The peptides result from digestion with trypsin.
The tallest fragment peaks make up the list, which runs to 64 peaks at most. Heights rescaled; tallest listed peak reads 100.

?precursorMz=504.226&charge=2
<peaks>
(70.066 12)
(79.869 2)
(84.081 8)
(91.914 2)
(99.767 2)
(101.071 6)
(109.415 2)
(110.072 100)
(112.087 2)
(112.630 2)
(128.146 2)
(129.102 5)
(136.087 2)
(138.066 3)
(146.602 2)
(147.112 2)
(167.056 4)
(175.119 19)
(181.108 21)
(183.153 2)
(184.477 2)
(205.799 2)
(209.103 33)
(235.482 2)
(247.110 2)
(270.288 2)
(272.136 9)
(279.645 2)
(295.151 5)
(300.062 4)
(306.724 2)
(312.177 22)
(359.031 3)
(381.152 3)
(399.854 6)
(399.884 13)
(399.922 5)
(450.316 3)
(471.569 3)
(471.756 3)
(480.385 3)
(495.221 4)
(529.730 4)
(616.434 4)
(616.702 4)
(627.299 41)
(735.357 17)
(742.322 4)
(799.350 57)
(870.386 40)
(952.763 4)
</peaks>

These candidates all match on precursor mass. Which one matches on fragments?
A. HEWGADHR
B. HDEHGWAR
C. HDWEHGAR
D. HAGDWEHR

D

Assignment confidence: 99%
Fragment annotation:
| m/z | ion |
|---|---|
| 175.12 | y(1) |
| 312.18 | y(2) |
| 627.30 | y(4) |
| 742.32 | y(5) |
| 799.35 | y(6) |
| 870.39 | y(7) |
| 209.10 | b(2) |
| 381.15 | b(4) |
| 295.15 | y(2)-NH3 |
| 181.11 | a(2) |
| 495.22 | parent-H2O++ |
| 110.07 | imm. H |
| 112.09 | imm. R-NH3 |